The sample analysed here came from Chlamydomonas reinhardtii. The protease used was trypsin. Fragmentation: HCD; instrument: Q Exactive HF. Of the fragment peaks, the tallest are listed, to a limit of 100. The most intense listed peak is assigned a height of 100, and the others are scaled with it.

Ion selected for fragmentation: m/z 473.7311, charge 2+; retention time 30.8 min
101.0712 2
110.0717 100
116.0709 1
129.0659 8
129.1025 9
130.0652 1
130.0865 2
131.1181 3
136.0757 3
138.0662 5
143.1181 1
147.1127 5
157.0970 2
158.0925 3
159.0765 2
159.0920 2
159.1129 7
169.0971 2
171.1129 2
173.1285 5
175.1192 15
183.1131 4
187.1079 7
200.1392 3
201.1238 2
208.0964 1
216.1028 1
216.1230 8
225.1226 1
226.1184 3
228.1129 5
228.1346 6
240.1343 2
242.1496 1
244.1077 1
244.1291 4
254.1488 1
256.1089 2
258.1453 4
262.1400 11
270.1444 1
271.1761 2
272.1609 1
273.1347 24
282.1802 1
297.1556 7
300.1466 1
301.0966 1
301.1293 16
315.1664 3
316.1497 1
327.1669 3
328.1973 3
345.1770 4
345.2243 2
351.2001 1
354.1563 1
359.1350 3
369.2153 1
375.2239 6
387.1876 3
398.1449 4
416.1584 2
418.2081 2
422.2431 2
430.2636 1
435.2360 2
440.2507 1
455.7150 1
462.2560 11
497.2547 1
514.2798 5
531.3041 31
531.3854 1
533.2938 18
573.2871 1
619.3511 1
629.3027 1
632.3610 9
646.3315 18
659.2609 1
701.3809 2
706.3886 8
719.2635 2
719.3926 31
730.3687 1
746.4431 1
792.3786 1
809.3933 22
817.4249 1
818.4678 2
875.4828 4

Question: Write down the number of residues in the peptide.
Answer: Residue count: 7.

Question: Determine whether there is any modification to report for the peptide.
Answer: No, none to report.

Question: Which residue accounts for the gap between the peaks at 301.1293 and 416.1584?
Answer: The gap is 115.0291, which matches aspartate (D), residue mass 115.0269.

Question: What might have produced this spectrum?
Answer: HYDWGLR
Estimated probability: 99%
Not ruled out: none in contention

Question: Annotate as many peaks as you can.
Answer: 110.0717 immonium H; 136.0757 immonium Y; 143.1181 int(GL-CO); 158.0925 y1-NH3; 159.0920 immonium W; 171.1129 int(GL); 175.1192 y1; 244.1077 int(WG); 271.1761 y2-NH3; 273.1347 a2; 301.1293 b2; 328.1973 y3-NH3; 345.2243 y3; 359.1350 int(DWG); 398.1449 b3-H2O; 416.1584 b3; 514.2798 y4-NH3; 531.3041 y4; 629.3027 y5-NH3; 646.3315 y5; 659.2609 b5; 809.3933 y6
Another precursor seems to contribute: AGVSVASLDK/2 at m/z 473.76, with 129.0659 b2; 147.1127 y1; 228.1346 b3; 262.1400 y2; 315.1664 b4; 375.2239 y3; 462.2560 y4; 533.2938 y5; 632.3610 y6; 719.3926 y7; 818.4678 y8; 875.4828 y9